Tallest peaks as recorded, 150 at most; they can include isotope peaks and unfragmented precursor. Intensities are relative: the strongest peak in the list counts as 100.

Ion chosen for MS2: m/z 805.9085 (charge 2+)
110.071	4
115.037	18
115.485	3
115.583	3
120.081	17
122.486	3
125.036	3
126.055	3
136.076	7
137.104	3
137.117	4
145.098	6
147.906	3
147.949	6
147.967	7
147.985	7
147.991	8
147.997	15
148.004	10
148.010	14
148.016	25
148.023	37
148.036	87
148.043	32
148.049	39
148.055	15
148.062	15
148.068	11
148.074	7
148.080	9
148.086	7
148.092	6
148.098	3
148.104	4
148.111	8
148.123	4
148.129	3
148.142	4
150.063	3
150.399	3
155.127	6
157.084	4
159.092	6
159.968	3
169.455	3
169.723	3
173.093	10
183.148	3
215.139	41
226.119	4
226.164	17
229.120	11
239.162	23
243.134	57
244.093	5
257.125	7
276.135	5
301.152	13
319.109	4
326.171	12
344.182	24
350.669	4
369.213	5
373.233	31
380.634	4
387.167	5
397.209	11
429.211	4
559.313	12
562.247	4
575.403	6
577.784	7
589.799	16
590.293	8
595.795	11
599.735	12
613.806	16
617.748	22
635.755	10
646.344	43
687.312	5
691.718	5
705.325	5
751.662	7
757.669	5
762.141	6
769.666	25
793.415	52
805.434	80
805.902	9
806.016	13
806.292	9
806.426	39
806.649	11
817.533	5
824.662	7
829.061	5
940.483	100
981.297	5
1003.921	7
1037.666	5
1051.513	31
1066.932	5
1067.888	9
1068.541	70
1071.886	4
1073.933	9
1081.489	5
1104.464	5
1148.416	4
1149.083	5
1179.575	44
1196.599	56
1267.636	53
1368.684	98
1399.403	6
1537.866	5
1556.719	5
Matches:
* IETAQQFFSWFAK(+8.01), 99%
Modified residues: a heavy SILAC label on K13
Formula: C72[13C]6H107N15[15N]2O20
Calculated monoisotopic mass: 1609.8020 Da
Backbone bonds with an ion: 11 of 12
From protein: Conserved oligomeric Golgi complex subunit 3 (COG3, Q96JB2)
Location: 102-114
Organism: Homo sapiens
Precursor neutral mass: 1609.802 Da
Stretches of unproven order: I1-E2
Labelled peaks:
m/z 120.081: imm F
m/z 137.117: y1-H2O
m/z 145.098: internal-TA-CO
m/z 155.127: y1
m/z 159.092: imm W
m/z 173.093: internal-TA
m/z 215.139: a2
m/z 226.164: y2
m/z 243.134: b2
m/z 257.125: internal-QQ
m/z 276.135: internal-QF
m/z 301.152: internal-TAQ
m/z 326.171: b3-H2O
m/z 344.182: b3
m/z 373.233: y3
m/z 397.209: y6 2+
m/z 429.211: internal-TAQQ
m/z 559.313: y4
m/z 589.799: y9-H2O 2+
m/z 646.344: y5
m/z 793.415: y6
m/z 940.483: y7
m/z 1051.513: y8-NH3
m/z 1068.541: y8
m/z 1179.575: y9-NH3
m/z 1196.599: y9
m/z 1267.636: y10
m/z 1368.684: y11

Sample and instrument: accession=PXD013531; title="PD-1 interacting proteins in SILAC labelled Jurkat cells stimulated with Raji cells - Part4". The sample was obtained from Homo sapiens. Conditions of this sample: strain: Jurkat T cells with heavy-labelled Raji B cells; material: PD-1-OST affinity-purified complexes from cell lysate; extract: Strep-Tactin affinity purification. The digestion used trypsin. Source instrument: Orbitrap Fusion Lumos. Processing: isotope clusters collapsed and converted to charge 1; other peaks left as measured.